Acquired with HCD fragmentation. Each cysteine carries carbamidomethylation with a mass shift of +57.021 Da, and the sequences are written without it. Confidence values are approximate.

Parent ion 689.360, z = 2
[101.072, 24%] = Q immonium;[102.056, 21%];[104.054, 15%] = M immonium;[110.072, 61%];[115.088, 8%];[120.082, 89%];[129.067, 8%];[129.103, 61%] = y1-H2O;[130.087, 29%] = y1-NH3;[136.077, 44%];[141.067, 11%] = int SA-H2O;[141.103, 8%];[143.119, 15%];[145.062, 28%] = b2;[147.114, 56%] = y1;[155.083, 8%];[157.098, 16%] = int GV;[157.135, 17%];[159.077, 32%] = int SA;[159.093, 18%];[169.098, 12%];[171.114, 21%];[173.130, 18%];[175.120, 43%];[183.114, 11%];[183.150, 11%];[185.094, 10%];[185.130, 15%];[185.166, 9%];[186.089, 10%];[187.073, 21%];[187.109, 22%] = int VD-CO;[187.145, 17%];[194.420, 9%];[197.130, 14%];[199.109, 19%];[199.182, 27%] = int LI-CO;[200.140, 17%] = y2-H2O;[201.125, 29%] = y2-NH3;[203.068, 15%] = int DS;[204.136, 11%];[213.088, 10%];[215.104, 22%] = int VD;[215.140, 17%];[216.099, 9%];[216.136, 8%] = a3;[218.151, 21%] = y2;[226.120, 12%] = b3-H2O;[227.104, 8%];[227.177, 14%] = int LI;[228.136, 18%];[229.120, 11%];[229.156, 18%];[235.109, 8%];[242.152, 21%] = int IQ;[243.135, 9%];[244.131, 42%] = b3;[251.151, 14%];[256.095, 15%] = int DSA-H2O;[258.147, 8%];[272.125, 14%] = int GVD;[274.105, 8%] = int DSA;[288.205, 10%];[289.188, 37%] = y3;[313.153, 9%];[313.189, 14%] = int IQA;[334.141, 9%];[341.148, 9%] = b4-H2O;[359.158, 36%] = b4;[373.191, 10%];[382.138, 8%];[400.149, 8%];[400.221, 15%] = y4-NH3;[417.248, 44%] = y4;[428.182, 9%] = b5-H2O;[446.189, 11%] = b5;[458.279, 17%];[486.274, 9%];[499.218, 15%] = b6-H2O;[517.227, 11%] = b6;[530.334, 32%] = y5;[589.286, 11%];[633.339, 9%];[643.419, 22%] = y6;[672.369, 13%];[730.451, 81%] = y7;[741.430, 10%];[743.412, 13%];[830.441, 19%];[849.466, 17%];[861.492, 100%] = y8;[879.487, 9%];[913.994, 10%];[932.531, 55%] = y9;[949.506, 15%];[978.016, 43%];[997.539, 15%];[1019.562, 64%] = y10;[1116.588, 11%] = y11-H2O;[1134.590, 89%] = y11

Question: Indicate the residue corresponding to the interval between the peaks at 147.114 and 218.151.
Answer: The gap equals 71.037 and corresponds to alanine (A), which has a residue mass of 71.037.

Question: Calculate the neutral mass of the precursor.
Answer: Multiplying (m/z − 1.00728) by 2 gives a neutral mass of 1376.705 Da.

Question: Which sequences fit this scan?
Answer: SGVDSAMSLIQAAK
Chance of being right: 99%
Could also be: none close

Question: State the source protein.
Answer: Catenin alpha-1 (CTNNA1, P35221), residues 810 to 823.

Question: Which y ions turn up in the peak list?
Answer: y1, y2, y3, y4, y5, y6, y7, y8, y9, y10 and y11.

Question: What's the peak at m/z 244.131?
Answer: m/z 244.131 = b3; the first 3 residues (SGV), charge 1+.

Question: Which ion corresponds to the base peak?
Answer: Ion y8 is the peak at m/z 861.492: the last 8 residues (MSLIQAAK), charge 1+.